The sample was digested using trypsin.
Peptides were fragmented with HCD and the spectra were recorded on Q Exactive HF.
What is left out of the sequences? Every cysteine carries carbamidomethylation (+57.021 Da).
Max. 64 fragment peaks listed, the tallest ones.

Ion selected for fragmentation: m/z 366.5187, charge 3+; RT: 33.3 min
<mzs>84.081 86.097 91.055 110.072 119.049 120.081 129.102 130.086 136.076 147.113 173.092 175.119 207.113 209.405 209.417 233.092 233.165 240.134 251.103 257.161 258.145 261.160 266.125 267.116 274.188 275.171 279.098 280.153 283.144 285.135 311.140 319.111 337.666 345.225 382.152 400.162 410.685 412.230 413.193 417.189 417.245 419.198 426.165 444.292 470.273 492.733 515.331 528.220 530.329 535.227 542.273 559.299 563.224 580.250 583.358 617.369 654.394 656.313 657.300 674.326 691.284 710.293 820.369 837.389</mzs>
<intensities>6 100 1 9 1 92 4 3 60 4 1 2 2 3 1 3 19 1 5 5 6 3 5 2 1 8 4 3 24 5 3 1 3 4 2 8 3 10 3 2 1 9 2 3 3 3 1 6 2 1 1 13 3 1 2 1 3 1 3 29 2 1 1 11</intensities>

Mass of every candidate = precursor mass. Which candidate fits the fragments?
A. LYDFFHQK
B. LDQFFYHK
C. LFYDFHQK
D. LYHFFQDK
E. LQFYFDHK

Answer: C

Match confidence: 99%
Peak assignments:
84.081 imm(K-NH3)
86.097 imm(L/I)
110.072 imm(H)
120.081 imm(F)
129.102 y(1)-H2O
130.086 y(1)-NH3
136.076 imm(Y)
147.113 y(1)
233.165 a(2)
251.103 int YD-CO
257.161 y(2)-H2O
258.145 y(2)-NH3
261.160 b(2)
266.125 int HQ
275.171 y(2)
279.098 int YD
280.153 y(4)^2
283.144 int FY-CO
285.135 int FH
311.140 int FY
337.666 y(5)^2
400.162 int DFH
410.685 y(6)-NH3^2
412.230 y(3)
413.193 int FHQ
419.198 y(6)^2
426.165 int FYD
492.733 y(7)^2
528.220 int DFHQ
542.273 y(4)-NH3
559.299 y(4)
563.224 int YDFH
656.313 y(5)-H2O
657.300 y(5)-NH3
674.326 y(5)
820.369 y(6)-NH3
837.389 y(6)